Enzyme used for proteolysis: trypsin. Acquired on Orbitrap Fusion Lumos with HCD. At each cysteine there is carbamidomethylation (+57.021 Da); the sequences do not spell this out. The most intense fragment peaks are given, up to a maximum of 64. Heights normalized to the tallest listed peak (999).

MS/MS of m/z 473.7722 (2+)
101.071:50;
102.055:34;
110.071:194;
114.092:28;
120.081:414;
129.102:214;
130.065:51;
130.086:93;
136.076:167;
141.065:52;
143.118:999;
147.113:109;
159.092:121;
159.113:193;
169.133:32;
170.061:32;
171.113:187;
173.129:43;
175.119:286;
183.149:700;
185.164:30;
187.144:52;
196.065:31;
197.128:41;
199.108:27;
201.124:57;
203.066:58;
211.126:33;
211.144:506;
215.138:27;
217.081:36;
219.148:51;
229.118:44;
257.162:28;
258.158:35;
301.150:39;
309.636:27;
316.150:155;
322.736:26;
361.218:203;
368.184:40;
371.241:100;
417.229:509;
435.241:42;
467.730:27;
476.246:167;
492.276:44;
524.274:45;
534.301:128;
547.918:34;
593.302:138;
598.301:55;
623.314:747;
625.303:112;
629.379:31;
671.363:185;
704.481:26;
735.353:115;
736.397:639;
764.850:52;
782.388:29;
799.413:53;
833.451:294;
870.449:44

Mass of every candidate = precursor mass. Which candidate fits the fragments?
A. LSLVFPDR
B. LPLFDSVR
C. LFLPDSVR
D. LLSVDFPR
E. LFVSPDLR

B: LPLFDSVR.

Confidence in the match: firm
Annotation:
- F immonium, 120.081
- y1, 175.119
- a2, 183.149
- DS internal, 203.066
- b2, 211.144
- y2-NH3, 257.162
- y3, 361.218
- y7²⁺, 417.229
- y4, 476.246
- y5, 623.314
- y6, 736.397
- y7, 833.451